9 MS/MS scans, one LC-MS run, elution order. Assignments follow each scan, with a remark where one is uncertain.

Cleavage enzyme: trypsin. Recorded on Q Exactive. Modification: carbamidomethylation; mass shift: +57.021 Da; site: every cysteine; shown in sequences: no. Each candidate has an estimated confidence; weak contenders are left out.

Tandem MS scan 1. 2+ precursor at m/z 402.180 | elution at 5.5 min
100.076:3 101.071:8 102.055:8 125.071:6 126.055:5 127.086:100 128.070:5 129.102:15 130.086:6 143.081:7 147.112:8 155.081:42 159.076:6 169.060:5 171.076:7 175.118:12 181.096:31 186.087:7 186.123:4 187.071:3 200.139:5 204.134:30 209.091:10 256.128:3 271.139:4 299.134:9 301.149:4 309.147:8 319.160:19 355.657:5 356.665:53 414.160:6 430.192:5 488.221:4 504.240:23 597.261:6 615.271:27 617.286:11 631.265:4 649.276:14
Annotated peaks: 147.112 y1, 204.134 y2, 319.160 y3, 186.087 b2, 129.102 y1-18, 130.086 y1-17, 186.123 y2-18, 301.149 y3-18, 169.060 b2-17
Peptide call: NASDPDGK
Est. probability: 70%
Could also be: nothing close
Measured neutral mass: 802.345 Da

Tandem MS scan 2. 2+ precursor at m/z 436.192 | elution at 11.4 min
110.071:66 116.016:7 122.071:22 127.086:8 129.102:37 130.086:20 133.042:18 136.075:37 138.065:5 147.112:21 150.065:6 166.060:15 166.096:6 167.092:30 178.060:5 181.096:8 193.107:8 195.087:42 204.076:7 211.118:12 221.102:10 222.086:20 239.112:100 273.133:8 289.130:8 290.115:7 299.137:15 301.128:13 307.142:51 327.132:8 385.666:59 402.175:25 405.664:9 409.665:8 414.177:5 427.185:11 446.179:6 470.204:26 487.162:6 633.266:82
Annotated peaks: no assignments
Peptide call: unassigned
Measured neutral mass: 870.369 Da

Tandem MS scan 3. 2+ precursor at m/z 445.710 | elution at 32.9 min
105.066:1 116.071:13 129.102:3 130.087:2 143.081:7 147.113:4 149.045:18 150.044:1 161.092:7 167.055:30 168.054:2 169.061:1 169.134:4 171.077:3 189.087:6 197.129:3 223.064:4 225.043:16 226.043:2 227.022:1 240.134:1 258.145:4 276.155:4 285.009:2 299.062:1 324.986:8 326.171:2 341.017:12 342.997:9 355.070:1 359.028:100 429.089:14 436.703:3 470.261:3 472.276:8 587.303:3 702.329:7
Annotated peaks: 147.113 y1, 276.155 y2, 702.329 y6, 189.087 b2, 129.102 y1-18, 130.087 y1-17, 258.145 y2-18, 171.077 b2-18, 161.092 a2, 436.703 precursor-18^2
Peptide call: TSEAEPEK
Est. probability: 60%
Could also be: nothing close
Measured neutral mass: 889.405 Da

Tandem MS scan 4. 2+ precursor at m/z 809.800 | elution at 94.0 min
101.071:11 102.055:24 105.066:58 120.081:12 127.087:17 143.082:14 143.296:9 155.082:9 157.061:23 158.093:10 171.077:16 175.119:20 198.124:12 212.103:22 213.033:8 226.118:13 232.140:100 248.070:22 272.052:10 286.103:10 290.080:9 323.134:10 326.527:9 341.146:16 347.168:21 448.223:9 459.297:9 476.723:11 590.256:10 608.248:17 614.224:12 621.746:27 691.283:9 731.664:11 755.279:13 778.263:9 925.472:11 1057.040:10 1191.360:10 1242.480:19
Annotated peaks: 175.119 y1, 232.140 y2, 248.070 b2, 158.093 y1-17, 102.055 imm(E)
Peptide call: SCDSDEDYEAGGTGR
Est. probability: 25%
Could also be: nothing close
Measured neutral mass: 1617.585 Da

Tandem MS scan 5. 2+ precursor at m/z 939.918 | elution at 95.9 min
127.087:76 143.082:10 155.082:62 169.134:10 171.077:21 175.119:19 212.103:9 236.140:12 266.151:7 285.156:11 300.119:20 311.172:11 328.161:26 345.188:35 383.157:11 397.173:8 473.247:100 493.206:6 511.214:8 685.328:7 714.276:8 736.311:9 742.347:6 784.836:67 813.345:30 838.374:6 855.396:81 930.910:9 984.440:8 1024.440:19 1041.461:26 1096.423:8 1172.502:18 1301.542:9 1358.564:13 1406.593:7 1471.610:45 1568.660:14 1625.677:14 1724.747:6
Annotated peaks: 175.119 y1, 1471.610 y12, 736.311 y12^2, 1568.660 y13, 784.836 y13^2, 1724.747 y14, 155.082 b2, 1041.461 b9, 127.087 a2, 930.910 precursor-18^2
Peptide call: GPRPCQESEPADHGWR
Est. probability: 25%
Could also be: nothing close
Measured neutral mass: 1877.821 Da

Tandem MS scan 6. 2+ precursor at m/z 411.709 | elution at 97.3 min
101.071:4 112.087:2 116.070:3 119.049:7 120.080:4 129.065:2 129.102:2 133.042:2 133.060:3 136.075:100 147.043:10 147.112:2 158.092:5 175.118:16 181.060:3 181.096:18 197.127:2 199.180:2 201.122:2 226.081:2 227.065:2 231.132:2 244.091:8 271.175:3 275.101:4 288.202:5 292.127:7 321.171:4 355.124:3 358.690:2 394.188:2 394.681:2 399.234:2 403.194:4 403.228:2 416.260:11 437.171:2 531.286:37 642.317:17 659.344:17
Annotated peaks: 175.118 y1, 288.202 y2, 416.260 y3, 244.091 b3, 158.092 y1-17, 271.175 y2-17, 399.234 y3-17, 226.081 b3-18, 403.194 precursor-17^2, 129.065 internal-GA, 292.127 internal-YQ, 101.071 imm(Q), 112.087 imm(R-17), 136.075 imm(Y)
Peptide call: DGAYQIR
Est. probability: 30%
Could also be: nothing close
Measured neutral mass: 821.403 Da

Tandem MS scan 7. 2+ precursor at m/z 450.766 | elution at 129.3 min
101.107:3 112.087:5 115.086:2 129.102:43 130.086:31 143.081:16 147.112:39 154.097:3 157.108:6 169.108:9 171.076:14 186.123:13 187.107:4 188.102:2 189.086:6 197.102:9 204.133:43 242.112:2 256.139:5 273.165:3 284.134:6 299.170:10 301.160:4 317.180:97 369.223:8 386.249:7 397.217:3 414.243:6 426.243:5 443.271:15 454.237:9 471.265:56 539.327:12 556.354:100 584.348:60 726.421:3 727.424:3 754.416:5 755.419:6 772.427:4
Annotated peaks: 147.112 y1, 204.133 y2, 772.427 y9, 186.123 b2, 539.327 b6, 754.416 b9, 129.102 y1-18, 130.086 y1-17, 187.107 y2-17, 101.107 a1, 726.421 a9
Peptide call: KGGPKAASGK
Est. probability: 85%
Could also be: nothing close
Modified residues: none
Measured neutral mass: 899.517 Da

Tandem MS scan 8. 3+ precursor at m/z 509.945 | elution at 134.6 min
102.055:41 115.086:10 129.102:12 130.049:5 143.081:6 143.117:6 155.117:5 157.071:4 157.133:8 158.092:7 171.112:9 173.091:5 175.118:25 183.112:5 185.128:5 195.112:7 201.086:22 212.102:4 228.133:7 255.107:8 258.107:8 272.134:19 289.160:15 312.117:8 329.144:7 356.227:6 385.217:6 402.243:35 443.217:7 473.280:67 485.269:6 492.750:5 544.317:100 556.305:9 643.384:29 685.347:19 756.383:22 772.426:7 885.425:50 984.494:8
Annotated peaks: 175.118 y1, 473.280 y4, 544.317 y5, 258.107 b2, 158.092 y1-17, 102.055 a1, 143.117 internal-GI-28, 171.112 internal-GI, 485.269 internal-DKLQ
Peptide call: EQGGKDKLQAQGIR
Est. probability: 60%
Could also be: nothing close
Measured neutral mass: 1526.813 Da

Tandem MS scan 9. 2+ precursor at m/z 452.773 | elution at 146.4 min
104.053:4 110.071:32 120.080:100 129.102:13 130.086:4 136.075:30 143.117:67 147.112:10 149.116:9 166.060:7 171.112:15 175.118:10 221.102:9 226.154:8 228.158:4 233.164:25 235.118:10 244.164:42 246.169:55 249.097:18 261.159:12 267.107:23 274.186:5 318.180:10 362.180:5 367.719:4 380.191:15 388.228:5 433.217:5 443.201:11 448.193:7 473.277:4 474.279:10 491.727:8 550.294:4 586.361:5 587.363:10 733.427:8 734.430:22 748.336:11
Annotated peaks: 147.112 y1, 318.180 y3, 261.159 b2, 474.279 b4, 587.363 b5, 129.102 y1-18, 130.086 y1-17, 233.164 a2, 120.080 imm(F)
Peptide call: FLRGLGNK
Est. probability: 50%
Could also be: nothing close
Measured neutral mass: 903.531 Da